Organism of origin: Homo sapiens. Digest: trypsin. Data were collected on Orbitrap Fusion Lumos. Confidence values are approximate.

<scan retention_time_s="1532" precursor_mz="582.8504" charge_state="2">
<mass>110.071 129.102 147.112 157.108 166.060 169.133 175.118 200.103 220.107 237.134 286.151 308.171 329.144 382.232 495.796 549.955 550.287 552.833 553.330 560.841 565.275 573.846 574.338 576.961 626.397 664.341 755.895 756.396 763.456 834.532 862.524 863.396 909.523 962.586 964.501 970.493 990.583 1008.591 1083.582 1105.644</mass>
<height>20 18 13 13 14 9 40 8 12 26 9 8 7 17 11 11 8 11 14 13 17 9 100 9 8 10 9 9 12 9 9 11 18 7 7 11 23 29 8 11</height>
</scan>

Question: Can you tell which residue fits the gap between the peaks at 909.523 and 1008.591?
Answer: A gap of 99.068 fits valine (V), residue mass 99.068.

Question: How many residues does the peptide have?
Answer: Length: 10 residues.

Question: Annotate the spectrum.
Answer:
y(1) +R 175.118
y(8) 909.523
y(9) +V 1008.591
b(6) 626.397
b(7) +H 763.456
b(7)^2 382.232
b(8) +V 862.524
b(9) +Q 990.583
b(9)^2 495.796
y(1)-18 157.108
y(2)-17 286.151
a(8) 834.532
a(9) 962.586
precursor-18^2 573.846
precursor-17^2 574.338
internal HV 237.134
internal LGH 308.171
imm H 110.071

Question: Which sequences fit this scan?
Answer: RVTVLGHVQR (prob. 0.99)